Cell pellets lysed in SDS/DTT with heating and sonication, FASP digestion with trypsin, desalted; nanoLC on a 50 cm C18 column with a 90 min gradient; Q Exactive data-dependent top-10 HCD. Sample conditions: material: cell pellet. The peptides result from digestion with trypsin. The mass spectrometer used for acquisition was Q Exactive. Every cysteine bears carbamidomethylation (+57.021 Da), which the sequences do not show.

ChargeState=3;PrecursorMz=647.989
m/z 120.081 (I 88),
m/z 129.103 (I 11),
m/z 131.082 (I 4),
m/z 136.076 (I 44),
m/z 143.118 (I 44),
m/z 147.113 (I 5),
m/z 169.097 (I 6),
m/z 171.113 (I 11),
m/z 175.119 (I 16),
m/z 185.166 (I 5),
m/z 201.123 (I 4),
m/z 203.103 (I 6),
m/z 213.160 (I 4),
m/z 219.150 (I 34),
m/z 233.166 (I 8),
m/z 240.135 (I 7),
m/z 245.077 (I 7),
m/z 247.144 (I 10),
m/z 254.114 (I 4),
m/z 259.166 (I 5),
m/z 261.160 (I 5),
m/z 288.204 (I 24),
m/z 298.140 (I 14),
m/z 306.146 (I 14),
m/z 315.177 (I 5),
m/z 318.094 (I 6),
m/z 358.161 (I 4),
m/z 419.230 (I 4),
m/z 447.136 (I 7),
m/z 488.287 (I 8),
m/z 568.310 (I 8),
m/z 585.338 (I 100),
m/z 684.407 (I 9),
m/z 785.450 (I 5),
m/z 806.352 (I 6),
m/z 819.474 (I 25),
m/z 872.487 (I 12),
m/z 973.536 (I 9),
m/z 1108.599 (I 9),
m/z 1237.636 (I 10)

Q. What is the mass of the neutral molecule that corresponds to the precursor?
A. 1940.945 Da. Working: subtract the proton mass 1.00728 from the m/z, then multiply by 3.

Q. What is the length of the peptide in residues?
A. A total of 17 residues.

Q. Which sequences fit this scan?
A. FVSDDELYTSTVPAEIR - 0.99

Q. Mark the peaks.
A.
120.081: imm(F)
136.076: imm(Y)
169.097: int PA
175.119: y1
201.123: int TV
219.150: a2
245.077: int DE
247.144: b2
288.204: y2
298.140: int PAE
318.094: int SDD
358.161: int DEL
447.136: int SDDE
488.287: y4
568.310: y5-NH3
585.338: y5
684.407: y6
785.450: y7
806.352: b7
872.487: y8
973.536: y9

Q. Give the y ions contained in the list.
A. y1, y2, y4, y5, y6, y7, y8 and y9.